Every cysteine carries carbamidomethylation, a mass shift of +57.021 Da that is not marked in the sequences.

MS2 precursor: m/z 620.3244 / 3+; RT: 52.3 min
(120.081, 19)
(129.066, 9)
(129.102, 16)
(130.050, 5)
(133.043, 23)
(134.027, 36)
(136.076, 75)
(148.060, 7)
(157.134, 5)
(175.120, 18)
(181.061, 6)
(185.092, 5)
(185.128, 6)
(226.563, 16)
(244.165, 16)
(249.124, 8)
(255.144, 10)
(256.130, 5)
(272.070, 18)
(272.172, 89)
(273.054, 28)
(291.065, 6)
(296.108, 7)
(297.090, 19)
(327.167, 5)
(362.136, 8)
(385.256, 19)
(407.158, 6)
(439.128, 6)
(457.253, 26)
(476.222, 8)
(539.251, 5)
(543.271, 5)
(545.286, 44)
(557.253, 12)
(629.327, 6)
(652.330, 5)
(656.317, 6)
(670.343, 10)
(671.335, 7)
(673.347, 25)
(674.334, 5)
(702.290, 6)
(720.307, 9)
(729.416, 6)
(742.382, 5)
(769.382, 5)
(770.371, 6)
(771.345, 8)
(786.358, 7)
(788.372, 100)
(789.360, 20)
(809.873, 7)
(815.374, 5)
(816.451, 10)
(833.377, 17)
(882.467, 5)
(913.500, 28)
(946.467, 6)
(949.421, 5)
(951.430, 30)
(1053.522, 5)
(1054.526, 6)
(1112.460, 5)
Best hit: GM[+15.9949]NKDGTLIPSAATEIPK
How sure: 0.90
Mods: oxidation on M2 | Molecular formula: C79H135N21O28S | Calculated mass: 1857.9506 Da | Precursor mass error: +0.4 ppm | Bond coverage: 6 of 17 | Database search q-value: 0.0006 | Protein: ABC-type dipeptide transport system, periplasmic component (Ferpe_1462, H9UDD8) | Measured neutral mass: 1857.951 Da
Interpreted peaks: {"129.102": "y1-H2O+", "244.165": "y2+", "457.253": "y9++", "702.290": "b7-H2O+", "720.307": "b7+", "729.416": "y7+", "769.382": "b8-CH4SO+", "815.374": "b8-H2O+", "816.451": "y8+", "833.377": "b8+", "882.467": "b9-CH4SO+", "913.500": "y9+", "946.467": "b9+"}

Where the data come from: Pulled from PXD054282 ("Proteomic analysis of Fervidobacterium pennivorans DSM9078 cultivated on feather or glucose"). The sample comes from Fervidobacterium pennivorans DSM 9078. Conditions of this sample: strain: DSM 9078; genome: CP003260. Cleaved with trypsin. Acquisition was done on Orbitrap Exploris 480.